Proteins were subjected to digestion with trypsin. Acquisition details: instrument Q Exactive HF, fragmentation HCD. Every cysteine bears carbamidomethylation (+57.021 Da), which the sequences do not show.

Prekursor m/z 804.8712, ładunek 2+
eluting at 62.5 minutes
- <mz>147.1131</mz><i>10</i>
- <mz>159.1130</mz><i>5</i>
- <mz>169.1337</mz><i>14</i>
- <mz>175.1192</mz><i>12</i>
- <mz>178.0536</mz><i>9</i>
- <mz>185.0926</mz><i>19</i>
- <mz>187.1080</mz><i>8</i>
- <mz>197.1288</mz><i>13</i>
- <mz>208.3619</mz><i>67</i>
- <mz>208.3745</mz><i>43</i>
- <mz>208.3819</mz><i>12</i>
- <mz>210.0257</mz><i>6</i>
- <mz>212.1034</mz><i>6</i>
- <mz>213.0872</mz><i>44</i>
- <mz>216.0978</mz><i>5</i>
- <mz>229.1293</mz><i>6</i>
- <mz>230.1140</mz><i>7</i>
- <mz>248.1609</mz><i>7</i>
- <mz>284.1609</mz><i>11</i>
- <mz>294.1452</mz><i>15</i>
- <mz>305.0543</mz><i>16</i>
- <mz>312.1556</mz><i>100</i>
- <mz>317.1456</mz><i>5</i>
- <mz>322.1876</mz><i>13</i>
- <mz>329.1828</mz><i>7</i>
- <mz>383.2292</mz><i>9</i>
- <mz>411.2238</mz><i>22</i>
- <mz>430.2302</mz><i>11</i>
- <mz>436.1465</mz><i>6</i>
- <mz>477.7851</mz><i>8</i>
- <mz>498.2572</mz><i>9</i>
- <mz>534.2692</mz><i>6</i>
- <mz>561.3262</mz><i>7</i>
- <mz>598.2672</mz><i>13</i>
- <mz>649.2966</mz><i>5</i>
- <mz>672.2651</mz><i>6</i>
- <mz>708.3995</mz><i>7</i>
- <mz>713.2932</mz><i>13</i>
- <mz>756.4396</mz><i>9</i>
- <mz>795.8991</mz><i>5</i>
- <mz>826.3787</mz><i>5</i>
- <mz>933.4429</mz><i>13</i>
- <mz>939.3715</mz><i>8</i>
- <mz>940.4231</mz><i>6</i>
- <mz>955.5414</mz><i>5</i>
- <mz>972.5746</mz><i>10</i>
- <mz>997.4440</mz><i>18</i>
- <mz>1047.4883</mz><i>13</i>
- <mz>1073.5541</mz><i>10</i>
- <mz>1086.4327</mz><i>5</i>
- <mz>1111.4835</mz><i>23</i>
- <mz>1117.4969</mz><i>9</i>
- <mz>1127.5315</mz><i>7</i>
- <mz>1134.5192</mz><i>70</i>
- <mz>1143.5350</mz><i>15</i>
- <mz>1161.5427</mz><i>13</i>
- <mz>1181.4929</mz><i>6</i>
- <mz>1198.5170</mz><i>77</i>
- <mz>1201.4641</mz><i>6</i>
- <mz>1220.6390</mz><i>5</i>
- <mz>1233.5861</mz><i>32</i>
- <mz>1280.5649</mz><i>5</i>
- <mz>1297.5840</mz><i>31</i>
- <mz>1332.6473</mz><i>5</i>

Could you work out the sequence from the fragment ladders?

The neutral mass of the precursor (m/z 804.8712, 2+) is 1607.728 Da.

y series, reading in from the C-terminus, initial value water plus a proton (19.018):
y1 175.1192: +156.1014 = R
y2 322.1876: +147.0684 = F
y4 598.2672: +276.0796 = possibly E + M(+15.99) (order not shown)
y5 713.2932: +115.0260 = D
y6 826.3787: +113.0855 = L/I
y7 940.4231: +114.0444 = N
y8 997.4440: +57.0209 = G
y9 1111.4835: +114.0395 = N
y10 1198.5170: +87.0335 = S
y11 1297.5840: +99.0670 = V
Delta mass, final y ion to intact peptide (MH+): 311.15 = a gap of unknown composition

Start at 1.007 (a proton) and follow the b series from the N-terminus:
b2 213.0872: +212.0799 = possibly D + P (order not shown)
b3 312.1556: +99.0684 = V
b4 411.2238: +99.0682 = V
b5 498.2572: +87.0334 = S

Result: (212.0799 Da)VVSNGNLD(276.0796 Da)FR, incomplete where a mass is shown. Each L may be isoleucine.

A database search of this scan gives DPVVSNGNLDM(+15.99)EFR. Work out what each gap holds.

212.0799: DP, 212.080 by calculation
276.0796: M(+15.99)E, 276.078 by calculation
Its calculated mass is 1607.725 Da, and the precursor gives 1607.728.

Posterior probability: 0.99
Identified fragments:
- y1, 175.1192
- y2, 322.1876
- y4, 598.2672
- y5, 713.2932
- y6, 826.3787
- y7, 940.4231
- y8, 997.4440
- y9, 1111.4835
- y10, 1198.5170
- y11, 1297.5840
- y11 2+, 649.2966
- b2, 213.0872
- b3, 312.1556
- b4, 411.2238
- b5, 498.2572
- y4-CH4SO, 534.2692
- y8-CH4SO, 933.4429
- y9-CH4SO, 1047.4883
- y10-CH4SO, 1134.5192
- y10-NH3, 1181.4929
- y11-CH4SO, 1233.5861
- y11-NH3, 1280.5649
- y12-CH4SO, 1332.6473
- b3-H2O, 294.1452
- a2, 185.0926
- a3, 284.1609
- a4, 383.2292
- VS-CO internal, 159.1130
- PV-CO internal, 169.1337
- VS internal, 187.1080
- PV internal, 197.1288